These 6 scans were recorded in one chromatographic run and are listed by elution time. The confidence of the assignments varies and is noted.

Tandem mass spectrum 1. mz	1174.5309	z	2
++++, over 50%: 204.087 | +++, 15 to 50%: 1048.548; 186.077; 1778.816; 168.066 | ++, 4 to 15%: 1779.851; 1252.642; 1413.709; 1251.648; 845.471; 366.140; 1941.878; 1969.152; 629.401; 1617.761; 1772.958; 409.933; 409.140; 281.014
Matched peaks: -
Ranking: unassigned

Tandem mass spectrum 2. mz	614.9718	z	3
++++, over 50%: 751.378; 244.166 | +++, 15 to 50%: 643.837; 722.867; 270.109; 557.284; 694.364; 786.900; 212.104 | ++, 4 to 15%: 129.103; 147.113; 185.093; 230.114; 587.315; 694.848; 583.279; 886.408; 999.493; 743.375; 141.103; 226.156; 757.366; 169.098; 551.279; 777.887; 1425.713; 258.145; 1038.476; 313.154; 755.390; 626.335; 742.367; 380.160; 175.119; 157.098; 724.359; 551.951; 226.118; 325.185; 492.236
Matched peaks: -
Ranking: unknown

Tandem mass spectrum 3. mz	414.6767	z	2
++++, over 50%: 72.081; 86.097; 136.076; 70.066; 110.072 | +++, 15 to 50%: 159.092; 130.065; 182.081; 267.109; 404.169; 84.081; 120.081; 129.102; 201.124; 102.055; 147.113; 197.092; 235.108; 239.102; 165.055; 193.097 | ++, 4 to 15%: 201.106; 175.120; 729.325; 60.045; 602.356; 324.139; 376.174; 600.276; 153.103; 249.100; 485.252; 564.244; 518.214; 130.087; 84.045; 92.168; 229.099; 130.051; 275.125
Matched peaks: -
Ranking: unknown

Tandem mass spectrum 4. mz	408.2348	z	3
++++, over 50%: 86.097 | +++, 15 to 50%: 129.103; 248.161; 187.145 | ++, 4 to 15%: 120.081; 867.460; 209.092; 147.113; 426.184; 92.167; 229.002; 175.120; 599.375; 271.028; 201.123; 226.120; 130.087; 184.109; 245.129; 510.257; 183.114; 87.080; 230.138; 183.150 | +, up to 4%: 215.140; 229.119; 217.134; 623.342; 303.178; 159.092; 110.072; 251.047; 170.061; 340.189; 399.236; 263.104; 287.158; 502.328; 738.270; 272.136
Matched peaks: -
Ranking: no confident match

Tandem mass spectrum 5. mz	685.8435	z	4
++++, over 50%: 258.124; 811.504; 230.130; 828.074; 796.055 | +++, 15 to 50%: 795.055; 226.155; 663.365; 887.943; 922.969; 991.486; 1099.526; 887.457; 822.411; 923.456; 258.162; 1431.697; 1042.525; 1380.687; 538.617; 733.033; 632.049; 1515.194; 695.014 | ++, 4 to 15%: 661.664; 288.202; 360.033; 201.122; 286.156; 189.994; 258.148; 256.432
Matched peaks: -
Ranking: unassigned

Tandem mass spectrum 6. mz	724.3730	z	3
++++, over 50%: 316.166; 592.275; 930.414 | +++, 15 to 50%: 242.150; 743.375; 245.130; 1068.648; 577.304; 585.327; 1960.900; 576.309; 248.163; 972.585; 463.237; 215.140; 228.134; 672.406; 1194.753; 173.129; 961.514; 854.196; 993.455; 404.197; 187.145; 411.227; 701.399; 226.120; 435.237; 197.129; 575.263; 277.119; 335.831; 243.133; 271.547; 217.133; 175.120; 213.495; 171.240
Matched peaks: -
Ranking: no peptide assigned

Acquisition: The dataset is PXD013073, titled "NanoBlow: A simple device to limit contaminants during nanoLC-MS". Organism(s): Mus musculus. The study tests a simple gas-curtain device (NanoBlow) that keeps contaminant ions out of the mass spectrometer inlet during nanoLC-MS. A mouse brain tryptic digest was injected repeatedly at two peptide loads to follow contaminant build-up and peptide identifications over many injections. Protease: trypsin. Fragment spectra were generated by HCD and measured on Q Exactive.